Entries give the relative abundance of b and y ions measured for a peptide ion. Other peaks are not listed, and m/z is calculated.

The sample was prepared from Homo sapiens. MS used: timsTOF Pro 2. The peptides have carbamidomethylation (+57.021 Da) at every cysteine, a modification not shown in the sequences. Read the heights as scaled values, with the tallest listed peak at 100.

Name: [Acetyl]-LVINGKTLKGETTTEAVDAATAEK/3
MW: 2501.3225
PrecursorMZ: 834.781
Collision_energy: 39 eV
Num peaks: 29
347.193 28 y3+
402.709 33 y8++
448.240 59 y4+
502.748 52 y10++
519.277 56 y5+
553.272 50 y11++
590.314 80 y6+
598.356 50 b11++
654.320 26 y13++
667.414 19 b6+
699.404 35 b13++
705.341 100 y7+
768.461 30 b7+
804.410 85 y8+
811.399 46 y16++
814.449 37 b15++
849.967 37 b16++
867.941 34 y17++
875.447 63 y9+
881.545 34 b8+
918.465 35 y18++
957.015 44 b18++
1004.490 65 y10+
1105.537 11 y11+
1195.704 23 b11+
1206.585 28 y12+
1296.752 24 b12+
1397.800 10 b13+
1493.697 25 y15+

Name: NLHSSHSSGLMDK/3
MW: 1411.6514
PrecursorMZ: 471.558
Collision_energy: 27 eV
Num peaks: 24
262.140 68 y2+
338.662 84 b6++
365.193 63 b3+
382.178 28 b7++
393.180 24 y3+
437.708 37 y8++
452.225 34 b4+
481.224 51 y9++
510.746 28 b10++
524.740 53 y10++
539.257 27 b5+
563.286 100 y5+
576.267 71 b11++
593.269 78 y11++
649.812 80 y12++
650.318 61 y6+
676.316 33 b6+
737.350 43 y7+
763.348 34 b7+
874.409 35 y8+
907.402 15 b9+
961.441 31 y9+
1020.486 26 b10+
1048.473 33 y10+

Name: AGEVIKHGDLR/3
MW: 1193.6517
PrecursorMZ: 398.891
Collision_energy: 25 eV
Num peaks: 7
288.203 56 y2+
460.251 56 y4+
533.804 19 y9++
562.315 100 y10++
597.310 69 y5+
725.405 35 y6+
838.489 39 y7+

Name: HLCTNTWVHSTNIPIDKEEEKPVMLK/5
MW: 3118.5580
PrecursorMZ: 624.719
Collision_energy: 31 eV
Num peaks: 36
251.150 24 b2+
260.197 28 y2+
294.183 25 y5++
364.163 15 b6++
391.237 16 y3+
411.181 11 b3+
457.203 7 b7++
490.306 5 y4+
512.229 7 b4+
551.794 21 y9++
575.267 28 b9++
587.359 49 y5+
615.842 59 y10++
618.783 20 b10++
626.271 30 b5+
669.306 28 b11++
673.355 24 y11++
715.453 14 y6+
726.328 88 b12++
727.319 9 b6+
729.897 43 y12++
778.424 100 y13++
782.870 15 b13++
834.966 14 y14++
844.496 5 y7+
887.938 17 b15++
913.398 22 b7+
945.452 18 b16++
973.539 23 y8+
986.027 13 y17++
1012.467 31 b8+
1054.556 26 y18++
1102.581 12 y9+
1149.526 19 b9+
1230.676 11 y10+
1345.703 9 y11+

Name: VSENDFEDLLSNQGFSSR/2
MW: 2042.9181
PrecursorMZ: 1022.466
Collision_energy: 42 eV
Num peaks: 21
316.150 34 b3+
349.183 35 y3+
430.193 21 b4+
496.251 18 y4+
545.220 61 b5+
553.273 35 y5+
681.331 28 y6+
692.289 13 b6+
795.374 22 y7+
821.331 25 b7+
882.406 100 y8+
936.358 46 b8+
995.490 60 y9+
1049.442 15 b9+
1108.575 19 y10+
1162.526 10 b10+
1223.601 24 y11+
1249.558 24 b11+
1352.644 15 y12+
1363.601 6 b12+
1499.713 25 y13+

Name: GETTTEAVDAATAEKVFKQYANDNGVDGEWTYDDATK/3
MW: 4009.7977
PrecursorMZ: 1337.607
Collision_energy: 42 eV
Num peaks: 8
434.225 45 y4+
549.251 95 y5+
712.315 56 y6+
789.362 24 b8+
813.362 20 y7+
975.427 10 b10+
1332.614 100 y23++
1611.729 56 y29++

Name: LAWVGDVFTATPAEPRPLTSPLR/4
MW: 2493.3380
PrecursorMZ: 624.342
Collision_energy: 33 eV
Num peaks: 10
470.276 38 b4+
518.817 100 y9++
618.857 50 y11++
642.325 28 b6+
667.383 43 y12++
717.907 37 y13++
753.425 40 y14++
783.472 21 y7+
803.949 44 y15++
877.483 5 y16++

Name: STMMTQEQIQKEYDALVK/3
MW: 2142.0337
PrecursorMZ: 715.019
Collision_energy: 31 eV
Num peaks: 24
320.127 25 b3+
359.265 17 y3+
430.302 25 y4+
483.269 22 y8++
545.329 10 y5+
547.298 26 y9++
552.216 13 b5+
603.840 12 y10++
653.810 15 b11++
667.869 23 y11++
680.274 9 b6+
708.393 17 y6+
732.391 15 y12++
796.420 9 y13++
809.317 6 b7+
837.435 13 y7+
846.944 100 y14++
912.464 68 y15++
937.375 4 b8+
965.530 24 y8+
977.984 95 y16++
1093.589 10 y9+
1206.673 6 y10+
1463.774 14 y12+

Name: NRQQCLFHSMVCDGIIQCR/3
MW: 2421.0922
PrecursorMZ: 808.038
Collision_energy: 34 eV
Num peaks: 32
399.210 32 b3+
400.695 47 b6++
463.208 28 y3+
527.268 11 b4+
542.759 56 b8++
576.292 63 y4+
586.275 100 b9++
651.795 70 b10++
687.299 39 b5+
689.376 27 y5+
701.329 44 b11++
738.331 47 y12++
746.398 63 y6+
781.345 37 b12++
800.383 44 b6+
811.865 21 y13++
838.858 40 b13++
861.425 45 y7+
923.911 31 b15++
947.452 32 b7+
948.423 22 y15++
980.453 37 b16++
1021.455 33 y8+
1044.482 23 b17++
1084.510 38 b8+
1120.524 13 y9+
1124.498 12 b18++
1171.542 19 b9+
1251.564 31 y10+
1302.583 18 b10+
1338.596 21 y11+
1622.724 42 y13+